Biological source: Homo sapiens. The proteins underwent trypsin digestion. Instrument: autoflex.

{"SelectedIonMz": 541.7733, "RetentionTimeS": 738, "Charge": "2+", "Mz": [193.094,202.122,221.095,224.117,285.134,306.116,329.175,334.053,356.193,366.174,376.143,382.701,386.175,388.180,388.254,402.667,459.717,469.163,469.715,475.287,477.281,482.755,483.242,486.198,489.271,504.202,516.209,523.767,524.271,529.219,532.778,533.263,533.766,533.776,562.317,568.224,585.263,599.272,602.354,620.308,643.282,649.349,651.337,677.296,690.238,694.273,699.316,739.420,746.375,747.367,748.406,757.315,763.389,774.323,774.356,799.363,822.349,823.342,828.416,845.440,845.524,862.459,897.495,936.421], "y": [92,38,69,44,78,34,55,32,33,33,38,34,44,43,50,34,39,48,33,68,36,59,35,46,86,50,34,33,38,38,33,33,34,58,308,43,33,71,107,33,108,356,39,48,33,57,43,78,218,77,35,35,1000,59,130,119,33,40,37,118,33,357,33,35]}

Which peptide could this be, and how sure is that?
GYVNSSSQIK
Assignment confidence: 99%
Competing matches: none close

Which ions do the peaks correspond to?
a2 193.094 | b2 221.095 | int. NSSS 376.143 | int. VNSS 388.180 | y3 388.254 | y4 475.287 | b5-NH3 504.202 | precursor-H2O++ 532.778 | precursor-NH3++ 533.263 | precursor-NH3++ 13C 533.766 | y5 562.317 | y6 649.349 | b7-H2O 677.296 | y7-NH3 746.375 | y7 763.389 | b8 823.342 | y8-NH3 845.440 | y8 862.459

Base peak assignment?
The ion y7 gives the peak at m/z 763.389; it corresponds to the last 7 residues (NSSSQIK), charge 1+.

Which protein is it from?
WD repeat-containing protein 44 (WDR44, Q5JSH3), residues 782 to 791.

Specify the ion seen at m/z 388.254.
Peak m/z 388.254 -> y3: the last 3 residues (QIK), charge 1+.